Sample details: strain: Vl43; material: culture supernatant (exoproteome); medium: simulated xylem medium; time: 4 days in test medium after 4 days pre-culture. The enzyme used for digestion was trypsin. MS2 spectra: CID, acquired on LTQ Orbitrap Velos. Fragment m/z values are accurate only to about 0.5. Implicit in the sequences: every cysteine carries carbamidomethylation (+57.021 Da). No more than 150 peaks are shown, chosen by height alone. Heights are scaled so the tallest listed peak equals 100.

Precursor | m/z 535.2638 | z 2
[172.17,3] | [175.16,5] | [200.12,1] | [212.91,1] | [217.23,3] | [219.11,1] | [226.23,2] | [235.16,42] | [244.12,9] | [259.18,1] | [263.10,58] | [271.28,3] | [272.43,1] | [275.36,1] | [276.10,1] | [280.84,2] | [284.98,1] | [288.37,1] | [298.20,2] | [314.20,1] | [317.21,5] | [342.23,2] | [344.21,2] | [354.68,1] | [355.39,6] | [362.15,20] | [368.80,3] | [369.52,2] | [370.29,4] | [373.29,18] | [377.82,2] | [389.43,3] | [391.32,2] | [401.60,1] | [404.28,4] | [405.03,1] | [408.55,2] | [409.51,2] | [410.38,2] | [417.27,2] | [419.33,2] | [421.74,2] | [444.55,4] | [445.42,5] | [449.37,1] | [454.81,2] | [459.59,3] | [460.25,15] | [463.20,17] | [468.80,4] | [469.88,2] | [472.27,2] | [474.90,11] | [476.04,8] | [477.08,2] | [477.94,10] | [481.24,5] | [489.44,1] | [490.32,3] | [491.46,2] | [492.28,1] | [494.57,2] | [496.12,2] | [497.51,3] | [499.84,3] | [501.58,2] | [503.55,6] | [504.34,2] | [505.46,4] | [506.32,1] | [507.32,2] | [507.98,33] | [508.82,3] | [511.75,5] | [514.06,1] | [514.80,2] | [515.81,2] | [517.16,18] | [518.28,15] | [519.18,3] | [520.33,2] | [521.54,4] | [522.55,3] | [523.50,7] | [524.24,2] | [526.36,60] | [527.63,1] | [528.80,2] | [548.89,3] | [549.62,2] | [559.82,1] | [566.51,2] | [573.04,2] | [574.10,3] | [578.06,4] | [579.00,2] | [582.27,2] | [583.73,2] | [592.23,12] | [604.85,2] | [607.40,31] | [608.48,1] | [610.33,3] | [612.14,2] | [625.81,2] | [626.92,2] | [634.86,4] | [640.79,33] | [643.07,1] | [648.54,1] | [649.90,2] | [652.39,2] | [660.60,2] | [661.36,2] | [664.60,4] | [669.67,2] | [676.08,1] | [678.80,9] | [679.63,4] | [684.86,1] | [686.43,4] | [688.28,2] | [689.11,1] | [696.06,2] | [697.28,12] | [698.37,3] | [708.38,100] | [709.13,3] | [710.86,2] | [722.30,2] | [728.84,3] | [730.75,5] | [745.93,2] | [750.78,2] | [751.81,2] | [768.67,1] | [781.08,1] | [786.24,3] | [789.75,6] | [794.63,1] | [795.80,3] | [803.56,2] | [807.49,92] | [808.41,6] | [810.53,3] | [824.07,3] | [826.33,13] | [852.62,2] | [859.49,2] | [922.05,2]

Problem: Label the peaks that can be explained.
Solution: y2 +PK 244.12 | y3 +E 373.29 | y4 +S 460.25 | y5 +F 607.40 | y6 +T 708.38 | y7 +V 807.49 | y8²⁺ +F 477.94 | b2 +DF 263.10 | b3 +V 362.15 | b4 +T 463.20 | b5 +F 610.33 | b6 +S 697.28 | b7 +E 826.33 | b3-H2O 344.21 | b5-H2O 592.23 | a2 235.16 | p-H2O²⁺ 526.36 | y5 isotope 608.48 | b6 isotope 698.37

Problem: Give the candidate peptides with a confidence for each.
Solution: DFVTFSEPK - 99%